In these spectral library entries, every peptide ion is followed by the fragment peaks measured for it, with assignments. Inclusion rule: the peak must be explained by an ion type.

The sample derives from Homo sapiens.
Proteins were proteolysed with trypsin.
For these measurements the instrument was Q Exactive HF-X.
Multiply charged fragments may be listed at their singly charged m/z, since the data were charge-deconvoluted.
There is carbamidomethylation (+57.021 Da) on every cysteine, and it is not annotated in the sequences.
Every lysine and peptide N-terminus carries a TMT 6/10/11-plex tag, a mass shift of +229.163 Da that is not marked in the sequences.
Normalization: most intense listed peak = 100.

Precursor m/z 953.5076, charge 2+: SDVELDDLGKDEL
102.055  4 imm(E)
230.170  100 cleaved tag
289.208  4 a1
317.203  8 b1
432.229  43 b2
531.297  10 b3
632.345  5 a4
660.341  23 b4
733.429  4 y4
773.427  6 b5
790.452  14 y5
888.455  23 b6
903.536  19 y6
1003.479  24 b7
1018.566  11 y7
1133.588  7 y8
1530.843  4 b10
ID confidence: 99%